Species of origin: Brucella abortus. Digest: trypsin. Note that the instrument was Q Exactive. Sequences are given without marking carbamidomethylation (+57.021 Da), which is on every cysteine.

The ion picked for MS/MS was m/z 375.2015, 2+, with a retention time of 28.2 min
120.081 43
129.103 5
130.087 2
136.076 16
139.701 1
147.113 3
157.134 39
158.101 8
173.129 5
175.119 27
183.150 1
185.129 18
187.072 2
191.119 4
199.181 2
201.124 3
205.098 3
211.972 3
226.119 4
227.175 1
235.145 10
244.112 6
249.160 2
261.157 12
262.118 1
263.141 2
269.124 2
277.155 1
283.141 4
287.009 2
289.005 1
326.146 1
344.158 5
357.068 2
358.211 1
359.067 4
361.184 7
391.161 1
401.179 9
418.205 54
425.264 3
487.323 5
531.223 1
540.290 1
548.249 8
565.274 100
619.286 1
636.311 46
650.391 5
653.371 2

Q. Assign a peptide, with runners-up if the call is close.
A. LAFGGER
Confidence in the match: very strong

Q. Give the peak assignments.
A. {"120.081": "immonium F", "157.134": "a2", "175.119": "y1", "185.129": "b2", "187.072": "int. GE", "205.098": "int. FG", "262.118": "int. FGG", "283.141": "y5²⁺", "344.158": "y3-NH3", "361.184": "y3", "391.161": "int. FGGE", "401.179": "y4-NH3", "418.205": "y4", "548.249": "y5-NH3", "565.274": "y5", "619.286": "y6-NH3", "636.311": "y6"}

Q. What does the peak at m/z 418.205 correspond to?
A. That peak, m/z 418.205, is y4: the last 4 residues (GGER), charge 1+.

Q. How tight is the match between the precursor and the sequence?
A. +2.2 ppm, based on a calculated m/z of 375.2007.